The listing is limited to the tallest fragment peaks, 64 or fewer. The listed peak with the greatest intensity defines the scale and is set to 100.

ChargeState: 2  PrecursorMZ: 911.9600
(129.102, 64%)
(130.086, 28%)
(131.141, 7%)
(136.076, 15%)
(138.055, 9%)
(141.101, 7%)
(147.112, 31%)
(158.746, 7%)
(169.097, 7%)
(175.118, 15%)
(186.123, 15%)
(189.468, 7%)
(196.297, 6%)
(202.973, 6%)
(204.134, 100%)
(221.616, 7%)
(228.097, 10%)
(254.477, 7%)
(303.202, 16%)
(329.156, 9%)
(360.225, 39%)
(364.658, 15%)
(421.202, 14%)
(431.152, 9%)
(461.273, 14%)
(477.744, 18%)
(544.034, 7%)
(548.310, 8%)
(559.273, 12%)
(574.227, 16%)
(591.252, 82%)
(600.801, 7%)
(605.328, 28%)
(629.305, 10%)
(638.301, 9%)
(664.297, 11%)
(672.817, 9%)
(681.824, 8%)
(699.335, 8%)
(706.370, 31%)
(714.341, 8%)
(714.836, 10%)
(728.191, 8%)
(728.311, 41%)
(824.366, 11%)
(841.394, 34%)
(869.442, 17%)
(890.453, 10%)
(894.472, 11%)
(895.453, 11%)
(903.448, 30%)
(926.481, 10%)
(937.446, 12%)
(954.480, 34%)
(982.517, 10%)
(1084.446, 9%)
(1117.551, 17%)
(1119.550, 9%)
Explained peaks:
147.112	y1 +K
204.134	y2 +G
303.202	y3 +V
360.225	y4 +G
461.273	y5 +T
548.310	y6 +S
605.328	y7 +G
706.370	y8 +T
869.442	y9 +Y
982.517	y10 +L
329.156	b2 +(+43.01)-ER
591.252	b4 +FD
728.311	b5 +H
841.394	b6 +I
954.480	b7 +L
1117.551	b8 +Y
559.273	b8++
638.301	b10++ +TG
681.824	b11++ +S
129.102	y1-H2O
130.086	y1-NH3
186.123	y2-H2O
574.227	b4-NH3
824.366	b6-NH3
937.446	b7-NH3
629.305	b10-H2O++
672.817	b11-H2O++
926.481	a7
903.448	precursor-NH3++
136.076	imm(Y)
ID: (+43.01)-ERFDHILYTGSTGVGK, 99%
Modifications: carbamylation on the N-terminus
Chemical formula: C80H123N23O26
Precursor error: +2.5 ppm
Intensity explained: 74%
Protein's organism: Homo sapiens
Residues the ladder does not order: E1-R2, F3-D4

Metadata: Species of origin: Homo sapiens. Experimental condition: material: lung tissue; clinical group: lung squamous cell carcinoma tumor; method: label-free LC-MS/MS, Q Exactive, basic reversed-phase fractionation; fraction: bRPLC fraction 09. The protease used was trypsin. Fragmentation was carried out by HCD.